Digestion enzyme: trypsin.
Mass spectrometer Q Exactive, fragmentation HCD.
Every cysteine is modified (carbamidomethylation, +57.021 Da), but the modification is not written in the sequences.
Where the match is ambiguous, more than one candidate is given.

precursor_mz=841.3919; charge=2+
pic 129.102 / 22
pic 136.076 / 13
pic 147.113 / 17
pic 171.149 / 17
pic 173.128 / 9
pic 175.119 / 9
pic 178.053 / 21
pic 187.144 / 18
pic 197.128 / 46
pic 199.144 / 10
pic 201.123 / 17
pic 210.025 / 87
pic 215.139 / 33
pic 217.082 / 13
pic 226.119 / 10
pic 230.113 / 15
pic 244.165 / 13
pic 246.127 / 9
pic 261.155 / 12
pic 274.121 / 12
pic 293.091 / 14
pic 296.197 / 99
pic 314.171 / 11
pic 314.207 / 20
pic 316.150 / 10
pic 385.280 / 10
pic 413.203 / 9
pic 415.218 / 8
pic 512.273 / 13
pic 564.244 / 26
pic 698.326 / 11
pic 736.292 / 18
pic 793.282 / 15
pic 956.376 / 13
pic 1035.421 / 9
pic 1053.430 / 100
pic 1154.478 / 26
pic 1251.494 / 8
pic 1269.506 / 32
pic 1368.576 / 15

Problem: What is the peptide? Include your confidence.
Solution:
1. LTVVDTPGYGDGMDNK (confidence 99%)

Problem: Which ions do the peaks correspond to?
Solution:
y1 147.113
y2 261.155
y5 564.244
y7 736.292
y9 956.376
y10 1053.430
y11 1154.478
y12 1269.506
y13 1368.576
b2 215.139
b3 314.207
y1-H2O 129.102
y10-H2O 1035.421
y12-H2O 1251.494
b2-H2O 197.128
b3-H2O 296.197
a2 187.144
internal VV-CO 171.149
internal TV-CO 173.128
internal VV 199.144
internal TV 201.123
internal DT 217.082
internal VVD 314.171
internal VDT 316.150
internal VDTP 413.203
internal TVVD 415.218
Y immonium 136.076